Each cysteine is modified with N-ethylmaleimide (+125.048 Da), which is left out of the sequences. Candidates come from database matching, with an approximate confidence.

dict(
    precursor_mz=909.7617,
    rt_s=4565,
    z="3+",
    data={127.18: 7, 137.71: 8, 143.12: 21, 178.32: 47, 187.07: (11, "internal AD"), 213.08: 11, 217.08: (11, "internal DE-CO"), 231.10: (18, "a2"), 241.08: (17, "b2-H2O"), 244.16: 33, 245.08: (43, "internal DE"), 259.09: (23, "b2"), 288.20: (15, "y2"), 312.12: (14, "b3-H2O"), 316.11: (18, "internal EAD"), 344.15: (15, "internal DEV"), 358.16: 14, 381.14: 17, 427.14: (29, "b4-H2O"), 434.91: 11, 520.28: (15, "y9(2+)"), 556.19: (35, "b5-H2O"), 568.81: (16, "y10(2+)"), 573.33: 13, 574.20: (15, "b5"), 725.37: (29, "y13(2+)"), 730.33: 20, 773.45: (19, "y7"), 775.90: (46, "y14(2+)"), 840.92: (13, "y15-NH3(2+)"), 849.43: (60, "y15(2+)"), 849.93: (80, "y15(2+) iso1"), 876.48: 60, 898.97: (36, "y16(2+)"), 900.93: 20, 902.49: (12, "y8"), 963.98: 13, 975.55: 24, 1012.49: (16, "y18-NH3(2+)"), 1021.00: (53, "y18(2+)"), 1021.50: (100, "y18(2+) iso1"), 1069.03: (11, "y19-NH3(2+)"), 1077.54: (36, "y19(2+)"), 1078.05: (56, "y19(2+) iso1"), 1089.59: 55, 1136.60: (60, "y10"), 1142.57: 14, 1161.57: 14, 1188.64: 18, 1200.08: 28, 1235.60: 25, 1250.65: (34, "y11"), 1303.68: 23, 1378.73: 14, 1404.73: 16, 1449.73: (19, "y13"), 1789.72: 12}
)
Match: EEADEIDEVFTAQNPHEALTAELR (high)
PTMs: none; Elemental formula: C116H179N31O45; Calculated mass: 2726.2671 Da; Matched intensity: 64%; Bonds covered: 13 of 23; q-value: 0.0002; Source protein: AMP deaminase (FGENESH: predicted gene_16.110, A0A0K3CQE8); Residues: 192-215; Precursor neutral mass: 2726.263 Da; Residues the ladder does not order: A3-E5, D7-E8, A12-Q13, A18-E22, L23-R24

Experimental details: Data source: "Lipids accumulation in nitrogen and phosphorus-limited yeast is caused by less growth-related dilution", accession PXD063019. The study's record names Yarrowia lipolytica and Rhodotorula toruloides. Recorded for this sample: strain: IFO0880; material: cells; method: label-free data-dependent acquisition, Orbitrap Fusion Lumos. The digesting enzyme was trypsin. Fragmentation | HCD.